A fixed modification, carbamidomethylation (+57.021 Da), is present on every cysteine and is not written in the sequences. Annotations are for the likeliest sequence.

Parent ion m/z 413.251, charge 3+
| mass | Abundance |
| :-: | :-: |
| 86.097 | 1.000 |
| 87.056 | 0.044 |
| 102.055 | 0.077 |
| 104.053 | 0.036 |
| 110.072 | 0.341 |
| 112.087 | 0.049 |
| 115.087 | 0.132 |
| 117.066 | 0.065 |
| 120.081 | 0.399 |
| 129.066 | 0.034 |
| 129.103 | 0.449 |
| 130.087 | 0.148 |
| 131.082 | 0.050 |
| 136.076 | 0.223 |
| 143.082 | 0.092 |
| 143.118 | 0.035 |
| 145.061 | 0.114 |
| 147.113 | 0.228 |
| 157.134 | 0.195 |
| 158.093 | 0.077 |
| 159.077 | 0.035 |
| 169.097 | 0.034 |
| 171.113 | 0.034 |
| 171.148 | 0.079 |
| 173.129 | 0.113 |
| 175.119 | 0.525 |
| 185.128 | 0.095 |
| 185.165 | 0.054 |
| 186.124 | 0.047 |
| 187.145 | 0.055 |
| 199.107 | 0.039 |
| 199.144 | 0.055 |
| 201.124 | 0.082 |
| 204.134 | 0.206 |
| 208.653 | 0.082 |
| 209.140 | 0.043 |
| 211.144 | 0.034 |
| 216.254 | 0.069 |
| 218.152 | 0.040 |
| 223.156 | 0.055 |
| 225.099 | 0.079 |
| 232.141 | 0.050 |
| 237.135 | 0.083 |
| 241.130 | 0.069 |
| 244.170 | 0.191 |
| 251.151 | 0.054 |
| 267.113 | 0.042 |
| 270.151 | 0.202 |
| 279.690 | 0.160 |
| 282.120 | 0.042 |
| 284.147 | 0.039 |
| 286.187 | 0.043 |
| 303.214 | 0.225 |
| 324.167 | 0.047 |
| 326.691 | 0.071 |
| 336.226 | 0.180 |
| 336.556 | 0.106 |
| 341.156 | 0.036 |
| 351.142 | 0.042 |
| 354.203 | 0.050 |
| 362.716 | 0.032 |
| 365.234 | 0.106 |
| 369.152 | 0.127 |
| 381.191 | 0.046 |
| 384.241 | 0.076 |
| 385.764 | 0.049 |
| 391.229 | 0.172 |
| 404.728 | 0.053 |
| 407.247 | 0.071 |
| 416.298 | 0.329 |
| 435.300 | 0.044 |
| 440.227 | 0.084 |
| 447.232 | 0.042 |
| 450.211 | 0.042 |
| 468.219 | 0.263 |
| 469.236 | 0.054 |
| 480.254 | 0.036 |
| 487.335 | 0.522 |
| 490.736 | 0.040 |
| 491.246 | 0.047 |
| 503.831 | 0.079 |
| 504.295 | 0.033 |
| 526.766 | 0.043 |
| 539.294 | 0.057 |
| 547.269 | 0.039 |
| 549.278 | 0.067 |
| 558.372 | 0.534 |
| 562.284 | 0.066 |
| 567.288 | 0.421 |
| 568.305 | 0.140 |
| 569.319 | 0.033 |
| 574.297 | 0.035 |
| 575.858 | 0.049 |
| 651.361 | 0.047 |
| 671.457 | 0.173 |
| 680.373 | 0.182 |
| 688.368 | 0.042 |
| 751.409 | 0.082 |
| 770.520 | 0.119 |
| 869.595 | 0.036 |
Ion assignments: 86.097 (immonium L/I); 110.072 (immonium H); 112.087 (immonium R-NH3); 115.087 (int(AA-CO)); 117.066 (a2); 143.082 (int(AA)); 145.061 (b2); 157.134 (int(LA-CO)); 158.093 (y1-NH3); 171.148 (int(VV-CO)); 175.119 (y1); 185.128 (int(LA)); 199.144 (int(VV)); 208.653 (y3++); 209.140 (int(HV-CO)); 225.099 (int(SH)); 237.135 (int(HV)); 244.170 (y4++); 279.690 (y5++); 282.120 (int(GSH)); 284.147 (b6++); 286.187 (y2-NH3); 303.214 (y2); 324.167 (int(SHV)); 341.156 (a4); 351.142 (b4-H2O); 365.234 (y10+++); 369.152 (b4); 381.191 (int(GSHV)); 384.241 (y11+++); 385.764 (y7++); 407.247 (precursor-H2O+++); 416.298 (y3); 435.300 (y8++); 440.227 (a5); 450.211 (b5-H2O); 468.219 (b5); 487.335 (y4); 503.831 (y9++); 539.294 (a6); 549.278 (b6-H2O); 558.372 (y5); 567.288 (b6); 575.858 (y11++); 671.457 (y6); 680.373 (b7); 751.409 (b8); 770.520 (y7); 869.595 (y8)
Proposed peptide: SGSHVVLAALKR, 99%
Modifications: none; Molecular formula: C54H96N18O15; Bonds covered: 11 of 11; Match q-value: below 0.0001; From protein: Proteasome subunit alpha type (Esi_0022_0053, D8LID9); Protein positions: 40-51; Measured neutral mass: 1236.731 Da

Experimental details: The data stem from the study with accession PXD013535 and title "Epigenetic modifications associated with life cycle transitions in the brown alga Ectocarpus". Organism of origin: Ectocarpus siliculosus. The sample: strain: Ec32; material: histones from isolated nuclei; extract: acid-extracted histones, SDS-PAGE gel band, protease digest. Proteins were cut into peptides with trypsin. These are HCD spectra acquired on Q Exactive HF-X.